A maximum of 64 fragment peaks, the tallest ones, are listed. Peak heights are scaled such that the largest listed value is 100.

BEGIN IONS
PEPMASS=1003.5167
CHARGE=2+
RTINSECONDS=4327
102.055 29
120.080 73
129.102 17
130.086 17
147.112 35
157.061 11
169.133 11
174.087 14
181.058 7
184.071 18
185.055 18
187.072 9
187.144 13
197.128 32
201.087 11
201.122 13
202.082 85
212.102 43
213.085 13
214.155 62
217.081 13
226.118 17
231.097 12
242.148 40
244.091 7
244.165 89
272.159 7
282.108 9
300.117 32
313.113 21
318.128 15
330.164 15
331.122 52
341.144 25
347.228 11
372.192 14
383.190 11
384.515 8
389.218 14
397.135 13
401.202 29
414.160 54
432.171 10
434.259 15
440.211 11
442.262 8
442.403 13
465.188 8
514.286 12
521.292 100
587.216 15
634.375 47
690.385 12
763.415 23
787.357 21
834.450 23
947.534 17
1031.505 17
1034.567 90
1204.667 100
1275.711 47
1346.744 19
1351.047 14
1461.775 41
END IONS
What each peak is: {"147.11": "y(1)", "347.23": "y(3)", "434.26": "y(4)", "521.29": "y(5)", "634.38": "y(6)", "763.42": "y(7)", "834.45": "y(8)", "947.53": "y(9)", "1034.57": "y(10)", "1204.67": "y(12)", "1275.71": "y(13)", "1346.74": "y(14)", "1461.78": "y(15)", "202.08": "b(2)", "331.12": "b(3)", "432.17": "b(4)", "129.10": "y(1)-H2O", "130.09": "y(1)-NH3", "184.07": "b(2)-H2O", "185.06": "b(2)-NH3", "313.11": "b(3)-H2O", "414.16": "b(4)-H2O", "174.09": "a(2)", "187.07": "int DA", "201.09": "int AE", "201.12": "int LS", "213.09": "int ET-H2O", "217.08": "int SE", "231.10": "int ET", "242.15": "int AGL", "272.16": "int SLA", "300.12": "int SET-H2O", "318.13": "int SET", "330.16": "int TLD", "401.20": "int TLDA", "102.06": "E immonium"}
Candidate peptides:
1) NSETLDAAGLSLAEISSSIK 0.99
Monoisotopic mass: 2005.0215 Da
Error: -1.3 ppm
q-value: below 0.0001
Source protein: Methyl-accepting transducer domain-containing protein (HMPREF9195_00142, A0AA87NV31)
Order taken from the database: N1-S2, G9-L10, S18-I19

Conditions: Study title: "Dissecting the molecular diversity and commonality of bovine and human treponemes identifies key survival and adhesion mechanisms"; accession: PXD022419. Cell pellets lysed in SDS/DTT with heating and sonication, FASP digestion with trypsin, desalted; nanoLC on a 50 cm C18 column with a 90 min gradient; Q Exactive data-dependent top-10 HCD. Protein cleavage by trypsin. Analysis was carried out on Q Exactive.